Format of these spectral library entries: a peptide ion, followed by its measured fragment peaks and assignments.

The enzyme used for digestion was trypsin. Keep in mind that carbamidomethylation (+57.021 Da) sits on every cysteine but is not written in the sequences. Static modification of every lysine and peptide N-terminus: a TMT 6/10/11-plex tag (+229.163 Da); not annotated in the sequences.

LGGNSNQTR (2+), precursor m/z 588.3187
1020.483 (7)
1018.504 (96)
1017.503 (48)
1002.469 (9)
1001.526 (8) [b8]
1001.479 (15)
1000.492 (13)
959.465 (7)
946.470 (46)
900.472 (27) [b7]
873.490 (6)
872.476 (9) [a7]
848.380 (9)
833.385 (71) [y8]
789.442 (6)
776.364 (6) [y7]
772.414 (24) [b6]
754.404 (10) [b6-H2O]
744.424 (9)
658.367 (22) [b5]
630.382 (7)
585.105 (6)
579.805 (10) [p-NH3(2+)]
579.310 (21) [p-H2O(2+)]
572.331 (6)
571.335 (24) [b4]
566.307 (7)
562.780 (12)
555.794 (7)
540.786 (9)
518.264 (8) [y4]
474.318 (6)
457.291 (12) [b3]
452.224 (7)
404.224 (9) [y3]
400.272 (14) [b2]
370.172 (9)
343.251 (16) [b1]
329.235 (9)
315.256 (11) [a1]
230.170 (58) [intact tag]
229.172 (6)
202.081 (9) [internal NS]
188.159 (18)
185.102 (13)
184.072 (14) [internal NS-H2O]
183.085 (9)
177.066 (6)
176.157 (15)
175.155 (7)
175.118 (100) [y1]
173.149 (12)
159.132 (7)
158.092 (63) [y1-NH3]
157.107 (10) [y1-H2O]
155.120 (6)
140.069 (14)
139.048 (6)
138.022 (6)
132.076 (7)
132.068 (13)
116.070 (11)
115.084 (15)
112.076 (6)
How sure: 0.99

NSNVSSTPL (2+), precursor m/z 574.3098
919.465 (36) [b7]
901.455 (17) [b7-H2O]
891.470 (22) [a7]
889.456 (2)
883.445 (3)
876.438 (6)
875.451 (11)
874.446 (3)
873.464 (7)
858.419 (2)
857.427 (2)
847.449 (2)
818.417 (32) [b6]
800.405 (22) [b6-H2O]
790.424 (10) [a6]
789.409 (2)
783.450 (5)
783.381 (2)
782.446 (2)
782.392 (3)
773.400 (2)
763.433 (5)
731.385 (27) [b5]
713.377 (6) [b5-H2O]
703.393 (3) [a5]
644.355 (28) [b4]
616.359 (9) [a4]
603.400 (3)
576.003 (2)
556.301 (3)
545.286 (46) [b3]
517.290 (5) [a3]
489.359 (3)
476.753 (2)
431.244 (7) [b2]
413.229 (3) [b2-H2O]
403.248 (2) [a2]
381.212 (2)
376.272 (3)
349.683 (2)
344.214 (4) [b1]
330.200 (3) [y3]
273.144 (3)
230.169 (12) [intact tag]
229.154 (100) [y2]
222.123 (2)
212.103 (2)
211.146 (3)
199.107 (3) [internal TP]
188.157 (3)
187.107 (2) [internal VS]
186.120 (2)
184.067 (2)
183.148 (7)
181.098 (3) [internal TP-H2O]
171.112 (5) [internal TP-CO]
171.074 (5)
157.059 (4)
153.101 (5)
153.065 (5)
143.080 (2)
141.101 (2)
139.049 (2)
125.070 (3)
How sure: 0.99

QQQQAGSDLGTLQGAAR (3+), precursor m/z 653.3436
1185.610 (5) [b9]
1146.586 (20) [y12+i]
1145.587 (17) [y12]
1127.584 (7) [y12-H2O]
1089.573 (8) [y11+i]
1088.574 (6) [y11]
1072.520 (24) [b8]
1001.532 (17) [y10]
886.514 (23) [y9]
871.469 (8)
870.453 (9) [b6]
853.433 (6) [b6-NH3]
813.435 (16) [b5]
775.421 (9)
773.423 (100) [y8]
761.386 (5)
756.391 (8) [y8-NH3]
755.415 (17) [y8-H2O]
742.403 (37) [b4]
716.400 (31) [y7]
714.406 (14) [a4]
631.368 (7)
614.346 (65) [b3]
613.343 (6)
612.808 (5)
598.335 (7) [y6-NH3]
586.346 (8) [a3]
536.762 (7)
503.310 (12)
502.272 (23) [y5]
492.259 (6) [y10-H2O(2+)]
488.284 (6)
486.285 (37) [b2]
485.243 (7) [y5-NH3]
469.263 (5) [b2-NH3]
458.290 (8) [a2]
427.224 (6)
407.224 (14)
375.256 (6)
374.212 (27) [y4]
358.225 (23) [b1]
316.186 (9)
307.677 (8)
246.152 (10) [y2]
240.098 (19)
230.171 (13) [intact tag]
229.128 (5) [y2-NH3]
212.101 (10)
201.121 (10)
195.076 (5)
187.146 (11)
185.053 (5)
183.076 (6)
176.159 (9)
175.117 (45) [y1]
171.111 (6) [internal LG]
170.093 (8)
158.093 (10) [y1-NH3]
157.106 (9)
157.057 (5)
146.091 (9)
141.065 (7)
112.086 (6) [imm(R-NH3)]
110.071 (7)
How sure: 0.99

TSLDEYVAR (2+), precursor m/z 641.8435
1128.594 (3)
1127.561 (18)
1126.543 (9)
1125.556 (30)
1124.563 (22)
1109.539 (3)
1059.625 (3)
1054.528 (6)
1053.519 (5)
1037.527 (8) [b7]
954.477 (3)
953.490 (3)
952.466 (12) [y8]
938.467 (11) [b6]
910.476 (10)
865.440 (4) [y7]
775.402 (44) [b5]
753.346 (5)
752.352 (6) [y6]
747.404 (6) [a5]
650.346 (4)
646.357 (40) [b4]
643.892 (4)
637.328 (32) [y5]
632.838 (9) [p-H2O(2+)]
632.339 (3)
619.831 (8)
609.384 (5)
609.370 (9)
608.368 (4)
553.940 (3)
531.333 (3) [b3]
508.288 (10) [y4]
480.278 (3)
445.190 (5) [internal SLDE]
418.247 (5) [b2]
390.252 (4) [a2]
331.214 (5) [b1]
287.190 (3)
246.155 (5) [y2]
245.073 (3) [internal DE]
230.170 (49) [intact tag]
229.127 (21) [y2-NH3]
204.134 (8)
188.160 (14)
187.128 (3)
186.122 (8)
185.055 (9)
176.159 (8)
175.155 (6)
175.118 (100) [y1]
173.147 (6)
173.126 (13)
171.113 (5) [internal VA]
171.074 (3)
158.092 (16) [y1-NH3]
141.101 (12)
140.125 (4)
136.075 (81) [imm(Y)]
120.083 (4)
115.087 (4)
114.065 (6)
112.086 (3) [imm(R-NH3)]
102.054 (4) [imm(E)]
How sure: 0.99